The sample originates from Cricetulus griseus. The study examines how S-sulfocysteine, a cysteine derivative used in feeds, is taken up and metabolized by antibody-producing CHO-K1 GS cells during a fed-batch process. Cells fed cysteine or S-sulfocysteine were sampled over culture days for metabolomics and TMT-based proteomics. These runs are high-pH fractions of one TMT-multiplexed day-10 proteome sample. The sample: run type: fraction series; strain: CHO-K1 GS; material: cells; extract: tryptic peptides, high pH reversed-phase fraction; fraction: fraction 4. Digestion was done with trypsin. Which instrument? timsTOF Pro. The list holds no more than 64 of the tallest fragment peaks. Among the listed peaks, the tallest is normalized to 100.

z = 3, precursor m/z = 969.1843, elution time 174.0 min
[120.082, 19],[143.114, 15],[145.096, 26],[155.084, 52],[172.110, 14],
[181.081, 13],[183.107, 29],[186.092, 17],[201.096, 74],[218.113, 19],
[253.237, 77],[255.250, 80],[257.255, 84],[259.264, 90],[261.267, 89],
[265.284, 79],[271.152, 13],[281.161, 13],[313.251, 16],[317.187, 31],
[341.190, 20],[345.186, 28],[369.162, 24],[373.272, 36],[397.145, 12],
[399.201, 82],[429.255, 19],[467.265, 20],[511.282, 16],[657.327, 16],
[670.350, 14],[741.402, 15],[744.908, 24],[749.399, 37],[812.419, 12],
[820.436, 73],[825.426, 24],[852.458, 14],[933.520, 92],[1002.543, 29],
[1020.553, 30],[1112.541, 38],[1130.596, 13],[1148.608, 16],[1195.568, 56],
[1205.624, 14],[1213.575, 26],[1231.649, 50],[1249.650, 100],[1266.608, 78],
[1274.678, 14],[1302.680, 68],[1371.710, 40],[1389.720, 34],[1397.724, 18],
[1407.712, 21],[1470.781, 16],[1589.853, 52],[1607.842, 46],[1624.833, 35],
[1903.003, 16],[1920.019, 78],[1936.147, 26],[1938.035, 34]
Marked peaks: {"y_2": 218.113, "b_4": 749.399, "b_5": 820.436, "b_6": 933.520, "b_7": 1020.553, "b_8": 1148.608, "b_9": 1249.650, "b_13": 1607.842, "b_16": 1920.019, "b_7-H2O": 1002.543, "b_8-H2O": 1130.596, "b_9-H2O": 1231.649, "b_10-H2O": 1302.680, "b_11-H2O": 1389.720, "b_16-NH3": 1903.003}
Ranked matches:
  [+304.2071]-SLEDALSQTASVTLQAITAQNAAVQA 90%
Modified residues: a TMTpro tag on the N-terminus | Share of listed intensity explained: 29% | Bonds covered: 9 of 25 | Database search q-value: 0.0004 | Specificity: one end was not made by the enzyme | Residues whose order the peaks leave open: S1-D4, A10-T13, L14-A16, I17-V24, Q25-A26